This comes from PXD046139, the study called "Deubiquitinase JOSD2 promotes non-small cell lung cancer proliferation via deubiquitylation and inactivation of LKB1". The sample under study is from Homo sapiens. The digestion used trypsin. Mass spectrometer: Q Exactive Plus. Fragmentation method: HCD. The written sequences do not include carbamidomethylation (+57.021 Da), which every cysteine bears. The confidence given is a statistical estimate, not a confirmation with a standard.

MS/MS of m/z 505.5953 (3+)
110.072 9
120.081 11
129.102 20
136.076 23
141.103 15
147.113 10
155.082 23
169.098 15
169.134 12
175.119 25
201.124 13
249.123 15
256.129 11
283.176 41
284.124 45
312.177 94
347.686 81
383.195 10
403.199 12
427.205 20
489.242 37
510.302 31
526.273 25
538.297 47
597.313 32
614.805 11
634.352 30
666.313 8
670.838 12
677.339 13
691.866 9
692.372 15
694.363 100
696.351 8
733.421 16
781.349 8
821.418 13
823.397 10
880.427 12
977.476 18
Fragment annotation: y1 +R (175.119), y2 +H (312.177), y3 +D (427.205), y4 +V (526.273), y5 +A (597.313), y6 +P (694.363), y6^2+ (347.686), y7 +E (823.397), y8 +G (880.427), y9 +P (977.476), y9^2+ (489.242), b7 (538.297), b9 +PG (692.372), b10 +E (821.418), b15^2+ (670.838), y6-NH3 (677.339), y7-H2O^2+ (403.199), y14-H2O^2+ (691.866), a7 (510.302), int(PA-CO) (141.103), int(PG) (155.082), int(PA) (169.098), int(PGE) (284.124), int(PAVD) (383.195), imm. H (110.072)
Peptide: GGT(-18.01)LGGIPGEPAVDHR
Certainty: 80%
Not ruled out: something unlisted (20%)